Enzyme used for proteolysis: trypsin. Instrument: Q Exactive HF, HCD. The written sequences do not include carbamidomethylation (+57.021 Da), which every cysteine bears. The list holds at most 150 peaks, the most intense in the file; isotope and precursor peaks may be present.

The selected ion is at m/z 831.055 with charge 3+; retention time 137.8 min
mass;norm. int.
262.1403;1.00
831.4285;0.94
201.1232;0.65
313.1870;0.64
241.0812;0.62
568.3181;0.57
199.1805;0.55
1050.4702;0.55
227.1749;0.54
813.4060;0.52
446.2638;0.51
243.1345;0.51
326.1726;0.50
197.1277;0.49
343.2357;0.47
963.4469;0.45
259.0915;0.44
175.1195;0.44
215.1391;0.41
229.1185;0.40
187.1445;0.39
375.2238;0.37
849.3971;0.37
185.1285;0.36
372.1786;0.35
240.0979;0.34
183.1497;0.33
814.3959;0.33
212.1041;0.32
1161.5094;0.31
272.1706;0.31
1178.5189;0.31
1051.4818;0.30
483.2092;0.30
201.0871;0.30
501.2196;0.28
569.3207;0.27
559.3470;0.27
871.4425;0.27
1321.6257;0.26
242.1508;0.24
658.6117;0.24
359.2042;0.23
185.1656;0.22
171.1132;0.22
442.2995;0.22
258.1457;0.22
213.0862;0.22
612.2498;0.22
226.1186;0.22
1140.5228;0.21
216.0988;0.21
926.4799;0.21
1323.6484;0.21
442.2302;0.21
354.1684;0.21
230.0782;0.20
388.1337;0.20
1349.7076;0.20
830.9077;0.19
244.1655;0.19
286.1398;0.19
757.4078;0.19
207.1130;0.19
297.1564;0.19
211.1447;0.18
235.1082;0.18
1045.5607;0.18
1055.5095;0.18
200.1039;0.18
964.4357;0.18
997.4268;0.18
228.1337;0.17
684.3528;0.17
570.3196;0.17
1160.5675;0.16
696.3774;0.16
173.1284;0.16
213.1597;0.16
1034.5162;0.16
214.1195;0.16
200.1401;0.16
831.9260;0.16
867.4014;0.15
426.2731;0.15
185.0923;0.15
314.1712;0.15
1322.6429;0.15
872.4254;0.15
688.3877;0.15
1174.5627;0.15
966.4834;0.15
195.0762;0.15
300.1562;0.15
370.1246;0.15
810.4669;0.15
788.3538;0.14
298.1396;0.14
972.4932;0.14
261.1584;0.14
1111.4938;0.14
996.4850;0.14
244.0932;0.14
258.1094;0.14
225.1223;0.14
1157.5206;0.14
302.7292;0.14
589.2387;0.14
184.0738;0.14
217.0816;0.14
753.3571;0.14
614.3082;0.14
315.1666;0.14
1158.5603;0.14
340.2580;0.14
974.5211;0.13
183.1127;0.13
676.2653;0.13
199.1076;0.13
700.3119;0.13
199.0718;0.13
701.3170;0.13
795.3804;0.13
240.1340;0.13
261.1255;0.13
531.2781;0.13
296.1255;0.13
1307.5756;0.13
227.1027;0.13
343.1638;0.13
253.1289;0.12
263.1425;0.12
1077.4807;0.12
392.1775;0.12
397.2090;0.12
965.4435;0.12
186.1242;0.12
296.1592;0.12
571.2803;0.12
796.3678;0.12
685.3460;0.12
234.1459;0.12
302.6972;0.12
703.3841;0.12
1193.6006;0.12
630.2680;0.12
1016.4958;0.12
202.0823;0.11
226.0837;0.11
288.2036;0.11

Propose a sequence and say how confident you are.
IAQLEEELEEEQSN[Deamidated]CELAIDK, 95%

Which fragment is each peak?
262.1403	y2
375.2238	y3
446.2638	y4
559.3470	y5
688.3877	y6
963.4469	y8
1050.4702	y9
1178.5189	y10
1307.5756	y11
185.1285	b2
313.1870	b3
426.2731	b4
684.3528	b6
813.4060	b7
926.4799	b8
1055.5095	b9
1161.5094	y10-NH3
296.1592	b3-NH3
795.3804	b7-H2O
796.3678	b7-NH3
300.1562	int(AID)
314.1712	int(ELA)
354.1684	int(LEE-H2O)
370.1246	int(EEE-H2O)
372.1786	int(LEE)
388.1337	int(EEE)
442.2302	int(AQLE)
501.2196	int(LEEE)
263.1425	y2 isotope
1051.4818	y9 isotope

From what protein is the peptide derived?
Myosin-11 (nmy-1, Q20641, Caenorhabditis elegans), residues 1732 to 1752.

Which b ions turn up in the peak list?
b2, b3, b4, b6, b7, b8 and b9.

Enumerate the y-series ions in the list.
y2, y3, y4, y5, y6, y8, y9, y10 and y11.